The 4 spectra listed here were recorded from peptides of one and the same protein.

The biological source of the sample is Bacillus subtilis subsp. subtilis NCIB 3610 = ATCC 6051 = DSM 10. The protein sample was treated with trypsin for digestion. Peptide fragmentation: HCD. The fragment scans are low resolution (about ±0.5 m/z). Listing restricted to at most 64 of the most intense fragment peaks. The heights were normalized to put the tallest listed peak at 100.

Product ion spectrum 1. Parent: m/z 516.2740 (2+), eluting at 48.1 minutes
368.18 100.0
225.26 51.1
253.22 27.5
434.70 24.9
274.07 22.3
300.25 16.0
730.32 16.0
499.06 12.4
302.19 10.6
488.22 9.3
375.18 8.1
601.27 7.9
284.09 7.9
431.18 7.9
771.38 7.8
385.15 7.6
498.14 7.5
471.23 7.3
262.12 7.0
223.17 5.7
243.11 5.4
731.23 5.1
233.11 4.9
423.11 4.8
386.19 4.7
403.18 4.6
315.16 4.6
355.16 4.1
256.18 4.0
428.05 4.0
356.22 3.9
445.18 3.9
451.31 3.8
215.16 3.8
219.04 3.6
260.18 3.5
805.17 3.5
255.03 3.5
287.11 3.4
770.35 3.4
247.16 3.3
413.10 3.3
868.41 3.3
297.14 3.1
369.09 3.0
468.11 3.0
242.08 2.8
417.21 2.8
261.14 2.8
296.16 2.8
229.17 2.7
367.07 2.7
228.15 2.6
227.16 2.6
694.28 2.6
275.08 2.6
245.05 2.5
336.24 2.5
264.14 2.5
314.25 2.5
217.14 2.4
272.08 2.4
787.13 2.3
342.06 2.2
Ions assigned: 262.12 (y2); 274.07 (a2); 284.09 (b2-H2O); 302.19 (b2); 375.18 (y3); 403.18 (a3); 413.10 (b3-H2O); 431.18 (b3); 471.23 (y4-NH3); 488.22 (y4); 601.27 (y5); 730.32 (y6); 731.23 (y6+i); 770.35 (b6)
Suggested sequence: DWEIILDK, probability 0.99

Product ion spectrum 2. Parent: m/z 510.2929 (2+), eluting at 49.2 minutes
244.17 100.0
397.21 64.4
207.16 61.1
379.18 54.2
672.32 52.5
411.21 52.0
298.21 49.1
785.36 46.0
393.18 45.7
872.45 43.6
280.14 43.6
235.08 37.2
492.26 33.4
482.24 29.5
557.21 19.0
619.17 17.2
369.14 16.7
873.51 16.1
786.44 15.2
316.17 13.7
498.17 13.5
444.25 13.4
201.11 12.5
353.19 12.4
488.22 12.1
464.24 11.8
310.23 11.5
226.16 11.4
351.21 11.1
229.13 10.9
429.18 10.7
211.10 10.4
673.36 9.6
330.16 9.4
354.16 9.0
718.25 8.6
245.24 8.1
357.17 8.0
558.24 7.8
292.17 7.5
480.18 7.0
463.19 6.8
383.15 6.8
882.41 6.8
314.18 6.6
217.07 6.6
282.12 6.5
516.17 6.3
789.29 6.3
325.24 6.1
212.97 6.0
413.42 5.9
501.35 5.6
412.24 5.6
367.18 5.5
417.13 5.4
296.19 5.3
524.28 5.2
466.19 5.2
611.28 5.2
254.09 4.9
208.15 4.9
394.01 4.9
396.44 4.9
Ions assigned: 207.16 (a2); 217.07 (b2-H2O); 226.16 (y2-H2O); 235.08 (b2); 244.17 (y2); 330.16 (b3-H2O); 357.17 (y3); 393.18 (y7²⁺); 444.25 (y4); 463.19 (b4); 501.35 (p-H2O²⁺); 557.21 (y5); 672.32 (y6); 673.36 (y6+i); 785.36 (y7); 786.44 (y7+i); 872.45 (y8)
Suggested sequence: FSIDLSIPK, probability 0.99

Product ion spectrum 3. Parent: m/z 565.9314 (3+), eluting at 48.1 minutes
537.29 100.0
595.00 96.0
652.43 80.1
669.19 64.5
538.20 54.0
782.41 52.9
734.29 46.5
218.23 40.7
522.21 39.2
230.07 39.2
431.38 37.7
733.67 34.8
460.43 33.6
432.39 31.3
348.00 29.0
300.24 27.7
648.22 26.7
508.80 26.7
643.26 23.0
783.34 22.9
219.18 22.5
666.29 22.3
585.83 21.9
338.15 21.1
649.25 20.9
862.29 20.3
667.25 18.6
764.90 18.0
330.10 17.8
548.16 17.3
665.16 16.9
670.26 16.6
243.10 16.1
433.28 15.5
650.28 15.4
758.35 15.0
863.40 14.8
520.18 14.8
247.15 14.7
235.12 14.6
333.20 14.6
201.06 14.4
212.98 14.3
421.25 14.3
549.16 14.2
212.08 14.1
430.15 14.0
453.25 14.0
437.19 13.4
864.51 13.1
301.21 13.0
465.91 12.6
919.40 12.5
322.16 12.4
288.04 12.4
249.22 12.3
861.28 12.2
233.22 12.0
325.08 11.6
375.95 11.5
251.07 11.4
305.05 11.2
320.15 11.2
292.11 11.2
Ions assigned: 212.08 (b2-H2O); 212.98 (b2-NH3); 230.07 (b2); 322.16 (y2); 421.25 (y3); 460.43 (y7²⁺); 508.80 (y8²⁺); 522.21 (y4); 537.29 (y9²⁺); 595.00 (y10²⁺); 652.43 (y11²⁺); 669.19 (y5); 670.26 (y5+i); 734.29 (y12²⁺); 782.41 (y6); 783.34 (y6+i); 919.40 (y7)
Suggested sequence: DNYDDGPHLFTVFR, probability 0.99

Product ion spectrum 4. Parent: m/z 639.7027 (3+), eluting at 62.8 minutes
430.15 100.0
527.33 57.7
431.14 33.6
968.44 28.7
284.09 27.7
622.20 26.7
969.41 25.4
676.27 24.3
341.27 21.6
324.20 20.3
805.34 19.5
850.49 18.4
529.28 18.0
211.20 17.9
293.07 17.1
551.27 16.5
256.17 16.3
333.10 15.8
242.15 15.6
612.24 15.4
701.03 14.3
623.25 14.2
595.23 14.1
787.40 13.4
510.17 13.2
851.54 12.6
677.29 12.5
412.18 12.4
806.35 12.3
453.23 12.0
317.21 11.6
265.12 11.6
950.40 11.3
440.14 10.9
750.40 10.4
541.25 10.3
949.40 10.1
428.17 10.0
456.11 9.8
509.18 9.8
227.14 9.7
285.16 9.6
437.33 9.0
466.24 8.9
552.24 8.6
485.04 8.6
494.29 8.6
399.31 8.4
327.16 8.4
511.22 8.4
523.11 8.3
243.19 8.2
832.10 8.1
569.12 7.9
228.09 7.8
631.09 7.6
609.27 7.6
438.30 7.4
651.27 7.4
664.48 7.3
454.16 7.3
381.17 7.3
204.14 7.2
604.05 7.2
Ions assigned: 242.15 (b2); 265.12 (y4²⁺); 324.20 (b3-NH3); 333.10 (y2); 341.27 (b3); 412.18 (y3-H2O); 430.15 (y3); 431.14 (y3+i); 529.28 (y4); 551.27 (b5); 664.48 (b6); 676.27 (y5); 677.29 (y5+i); 787.40 (y6-H2O); 805.34 (y6); 806.35 (y6+i); 850.49 (b8); 851.54 (b8+i); 950.40 (y7-H2O); 968.44 (y7)
Suggested sequence: LKVPIIEGVYEFVPWK, probability 0.99

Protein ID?
SPbeta prophage-derived uncharacterized protein YopA (yopA, O31937).

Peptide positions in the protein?
DWEIILDK (153-160), FSIDLSIPK (344-352), DNYDDGPHLFTVFR (359-372), LKVPIIEGVYEFVPWK (419-434).

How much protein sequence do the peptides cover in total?
11% of the sequence (47 out of 438 residues).